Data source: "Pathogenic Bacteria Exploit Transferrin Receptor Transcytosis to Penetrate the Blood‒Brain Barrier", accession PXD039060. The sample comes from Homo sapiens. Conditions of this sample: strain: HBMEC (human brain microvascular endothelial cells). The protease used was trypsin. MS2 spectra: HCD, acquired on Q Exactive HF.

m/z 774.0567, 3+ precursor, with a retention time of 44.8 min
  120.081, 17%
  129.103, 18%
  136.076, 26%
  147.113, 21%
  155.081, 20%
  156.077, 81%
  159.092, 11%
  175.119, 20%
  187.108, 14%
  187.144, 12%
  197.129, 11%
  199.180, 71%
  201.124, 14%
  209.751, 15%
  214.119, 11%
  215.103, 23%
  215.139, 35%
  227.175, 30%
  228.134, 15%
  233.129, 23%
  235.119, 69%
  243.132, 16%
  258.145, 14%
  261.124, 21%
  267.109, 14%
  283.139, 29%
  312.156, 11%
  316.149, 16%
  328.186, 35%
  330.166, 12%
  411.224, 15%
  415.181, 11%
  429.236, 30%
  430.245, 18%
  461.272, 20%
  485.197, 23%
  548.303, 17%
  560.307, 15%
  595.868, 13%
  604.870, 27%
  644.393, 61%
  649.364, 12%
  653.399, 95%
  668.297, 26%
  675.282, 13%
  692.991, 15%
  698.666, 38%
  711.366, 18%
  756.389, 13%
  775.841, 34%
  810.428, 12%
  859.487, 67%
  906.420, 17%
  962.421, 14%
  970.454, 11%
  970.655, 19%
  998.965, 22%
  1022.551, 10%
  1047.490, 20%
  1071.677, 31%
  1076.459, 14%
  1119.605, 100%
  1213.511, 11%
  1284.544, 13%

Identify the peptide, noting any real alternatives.
1. LLPGQSDLLVAHNTWNNYQH | 0.99

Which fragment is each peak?
136.076 immonium Y
156.077 y1
159.092 immonium W
199.180 a2
227.175 b2
267.109 y2-NH3
283.139 internal-PGQ
316.149 internal-SDL
429.236 internal-SDLL
485.197 internal-PGQSD
675.282 y5
698.666 y18(3+)
711.366 b7
906.420 y15(2+)
962.421 y7
970.454 y16(2+)
998.965 y17(2+)
1047.490 y18(2+)
1076.459 y8
1213.511 y9
1284.544 y10